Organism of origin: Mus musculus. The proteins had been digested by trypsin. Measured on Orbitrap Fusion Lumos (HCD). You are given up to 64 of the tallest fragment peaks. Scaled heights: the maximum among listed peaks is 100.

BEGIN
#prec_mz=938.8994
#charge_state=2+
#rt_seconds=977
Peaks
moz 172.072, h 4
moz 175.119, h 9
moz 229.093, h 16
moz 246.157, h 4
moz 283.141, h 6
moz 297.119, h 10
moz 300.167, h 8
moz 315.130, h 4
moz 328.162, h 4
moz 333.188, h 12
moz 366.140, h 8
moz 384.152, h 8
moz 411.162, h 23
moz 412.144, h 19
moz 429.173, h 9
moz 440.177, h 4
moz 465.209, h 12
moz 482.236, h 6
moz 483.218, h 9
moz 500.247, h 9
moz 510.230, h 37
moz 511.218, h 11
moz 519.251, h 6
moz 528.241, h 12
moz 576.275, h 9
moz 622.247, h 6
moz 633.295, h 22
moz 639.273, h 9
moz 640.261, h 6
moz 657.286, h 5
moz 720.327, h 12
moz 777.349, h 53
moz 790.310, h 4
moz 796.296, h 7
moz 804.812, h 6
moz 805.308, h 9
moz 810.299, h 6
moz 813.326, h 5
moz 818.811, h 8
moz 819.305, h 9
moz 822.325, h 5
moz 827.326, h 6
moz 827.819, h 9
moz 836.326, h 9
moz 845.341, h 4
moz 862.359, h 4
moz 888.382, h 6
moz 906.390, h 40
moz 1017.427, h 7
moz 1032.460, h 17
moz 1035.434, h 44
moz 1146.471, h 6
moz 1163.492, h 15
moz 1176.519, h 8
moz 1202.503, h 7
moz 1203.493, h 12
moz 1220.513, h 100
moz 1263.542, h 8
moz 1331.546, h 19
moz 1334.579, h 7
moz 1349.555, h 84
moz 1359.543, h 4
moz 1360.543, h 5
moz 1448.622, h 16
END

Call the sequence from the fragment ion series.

A precursor at m/z 938.8994 with charge 2+ means a neutral mass of 1875.784 Da.

For the y series, read from the C-terminus and start from water plus a proton (19.018):
y1 175.119: +156.101 = R
y2 246.157: +71.038 = A
y3 333.188: +87.031 = S
y(n) 519.251: +186.063 = possibly W, or A + D, or E + G (order not shown)
y(n) 576.275: +57.024 = G
y(n) 633.295: +57.020 = G
y(n) 720.327: +87.032 = S
y(n) 777.349: +57.022 = G
y(n) 906.390: +129.041 = E
y(n) 1035.434: +129.044 = E
y(n) 1163.492: +128.058 = Q
y(n) 1220.513: +57.021 = G
y(n) 1349.555: +129.042 = E
y(n) 1448.622: +99.067 = V
Beyond the last y ion, up to the whole peptide (MH+): 428.17 = residues not identified by this step

The b-ion series, read from the N-terminus, with a start of 1.007 (one proton):
b(n) 315.130: +314.123 = possibly Q + W (order not shown)
b(n) 429.173: +114.043 = N
b(n) 528.241: +99.068 = V
b(n) 657.286: +129.045 = E

Together the steps give [gap 314.123]NVEGQEEGSGG[gap 186.063]SAR, with each open stretch written as its mass.

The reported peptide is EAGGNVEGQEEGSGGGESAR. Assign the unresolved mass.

EAGG accounts for the 314.123 gap (calc. 314.123).
GE accounts for the 186.063 gap (calc. 186.064).
Whole peptide: calculated 1875.783 Da, measured 1875.784.

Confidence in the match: confident, 99%
Explained peaks:
* 172.072 = internal GN
* 175.119 = y(1)
* 229.093 = internal GGN
* 246.157 = y(2)
* 297.119 = b(4)-H2O
* 315.130 = b(4)
* 328.162 = internal GGNV
* 333.188 = y(3)
* 411.162 = b(5)-H2O
* 412.144 = b(5)-NH3
* 429.173 = b(5)
* 500.247 = a(6)
* 510.230 = b(6)-H2O
* 511.218 = b(6)-NH3
* 519.251 = y(5)
* 528.241 = b(6)
* 576.275 = y(6)
* 633.295 = y(7)
* 639.273 = b(7)-H2O
* 640.261 = b(7)-NH3
* 657.286 = b(7)
* 720.327 = y(8)
* 777.349 = y(9)
* 888.382 = y(10)-H2O
* 906.390 = y(10)
* 1017.427 = y(11)-H2O
* 1035.434 = y(11)
* 1146.471 = y(12)-NH3
* 1163.492 = y(12)
* 1202.503 = y(13)-H2O
* 1203.493 = y(13)-NH3
* 1220.513 = y(13)
* 1331.546 = y(14)-H2O
* 1349.555 = y(14)
* 1448.622 = y(15)